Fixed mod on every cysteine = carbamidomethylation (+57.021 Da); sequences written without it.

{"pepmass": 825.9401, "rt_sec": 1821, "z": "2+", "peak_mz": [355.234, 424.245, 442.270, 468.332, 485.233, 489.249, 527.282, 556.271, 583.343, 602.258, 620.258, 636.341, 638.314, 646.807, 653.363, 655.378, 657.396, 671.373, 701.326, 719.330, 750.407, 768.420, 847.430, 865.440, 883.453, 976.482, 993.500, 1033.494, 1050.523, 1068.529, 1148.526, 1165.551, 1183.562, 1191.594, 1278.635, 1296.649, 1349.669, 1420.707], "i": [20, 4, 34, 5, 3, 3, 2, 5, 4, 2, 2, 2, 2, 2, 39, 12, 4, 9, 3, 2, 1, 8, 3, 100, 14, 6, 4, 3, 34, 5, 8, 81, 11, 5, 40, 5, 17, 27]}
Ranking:
  LVAAIDGQPDP(ox)GGPTVK | very weak
  LVAAIDGQPDPGGP(ox)TVK | very weak
Precursor neutral mass: 1649.866 Da
Fragment annotation (best match): 671.373 (y7), 883.453 (y9 +PD), 1068.529 (y11 +GQ), 1183.562 (y12 +D), 1296.649 (y13 +I), 355.234 (b4), 583.343 (b6 +ID), 768.420 (b8 +GQ), 653.363 (y7-H2O), 865.440 (y9-H2O), 993.500 (y10-H2O), 1050.523 (y11-H2O), 1165.551 (y12-H2O), 1278.635 (y13-H2O), 1349.669 (y14-H2O), 1420.707 (y15-H2O), 750.407 (b8-H2O)

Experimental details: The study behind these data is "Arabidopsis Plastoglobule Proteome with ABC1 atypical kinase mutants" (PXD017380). Sample organism: Arabidopsis thaliana. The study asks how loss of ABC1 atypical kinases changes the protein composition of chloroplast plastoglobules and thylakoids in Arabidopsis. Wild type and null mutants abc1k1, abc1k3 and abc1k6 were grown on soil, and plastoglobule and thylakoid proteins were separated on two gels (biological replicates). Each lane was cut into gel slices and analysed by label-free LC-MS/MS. Sample conditions: strain: Col-0; time: 2.5 weeks growth; medium: soil, 16 hour photoperiod. Protein cleavage by trypsin. The peptides were measured on Q Exactive.